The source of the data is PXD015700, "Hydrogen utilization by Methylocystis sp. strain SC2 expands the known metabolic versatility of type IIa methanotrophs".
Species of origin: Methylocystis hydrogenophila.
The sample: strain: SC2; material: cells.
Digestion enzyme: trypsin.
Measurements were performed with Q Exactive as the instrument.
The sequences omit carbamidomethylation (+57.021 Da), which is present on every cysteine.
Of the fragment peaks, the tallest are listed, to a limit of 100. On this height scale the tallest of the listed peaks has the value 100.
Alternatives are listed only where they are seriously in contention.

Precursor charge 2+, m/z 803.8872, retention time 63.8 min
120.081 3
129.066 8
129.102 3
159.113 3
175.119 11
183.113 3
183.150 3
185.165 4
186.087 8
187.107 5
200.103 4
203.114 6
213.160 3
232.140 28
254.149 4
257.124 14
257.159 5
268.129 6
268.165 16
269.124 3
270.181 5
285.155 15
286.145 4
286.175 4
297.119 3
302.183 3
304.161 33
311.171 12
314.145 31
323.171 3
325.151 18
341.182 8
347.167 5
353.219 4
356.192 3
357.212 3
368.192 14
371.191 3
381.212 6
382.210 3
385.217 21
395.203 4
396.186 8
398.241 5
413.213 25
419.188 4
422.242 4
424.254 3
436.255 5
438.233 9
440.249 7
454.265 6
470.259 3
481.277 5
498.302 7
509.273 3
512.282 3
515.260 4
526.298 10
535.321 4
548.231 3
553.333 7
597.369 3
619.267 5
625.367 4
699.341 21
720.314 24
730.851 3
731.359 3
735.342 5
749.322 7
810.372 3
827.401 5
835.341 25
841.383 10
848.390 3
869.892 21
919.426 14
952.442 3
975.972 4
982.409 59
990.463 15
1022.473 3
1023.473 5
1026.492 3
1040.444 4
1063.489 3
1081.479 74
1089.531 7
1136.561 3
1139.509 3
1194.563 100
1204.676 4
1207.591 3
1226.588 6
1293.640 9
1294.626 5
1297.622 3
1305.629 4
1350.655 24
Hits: {"GAQGVIVFDTAEDER": "99%"}
Modified residues: none; Chemical formula: C68H107N19O26; Calculated mass: 1605.7635 Da; Intensity explained: 58%; Protein: DNA gyrase subunit A (gyrA, A0A3G8M424); Protein positions: 877-891; Residues whose order the peaks leave open: G1-A2
What each peak is:
y1 +R: 175.119
y2 +E: 304.161
y3 +D: 419.188
y4 +E: 548.231
y5 +A: 619.267
y6 +T: 720.314
y7 +D: 835.341
y8 +F: 982.409
y9 +V: 1081.479
y10 +I: 1194.563
y11 +V: 1293.640
y12 +G: 1350.655
b2 +GA: 129.066
b3 +Q: 257.124
b4 +G: 314.145
b5 +V: 413.213
b6 +I: 526.298
b7 +V: 625.367
y13-H2O(2+): 730.851
b4-NH3: 297.119
b5-H2O: 395.203
b5-NH3: 396.186
b6-NH3: 509.273
a5: 385.217
a6: 498.302
a7: 597.369
int(VI-CO): 185.165
int(QG): 186.087
int(AQ): 200.103
int(VI): 213.160
int(GVI): 270.181
int(QGV): 285.155
int(AQGV): 356.192
int(QGVI): 398.241
imm(F): 120.081
y13-H2O(2+)+i: 731.359
Likely also present: VGVTTIVGPDGDAHVYQPSPADGR [z=3] - y2 232.140, y3 347.167, b4 357.212, y5 515.260, y7 699.341, y8 827.401, y9 990.463, y10 1089.531, y11 1226.588, y12 1297.622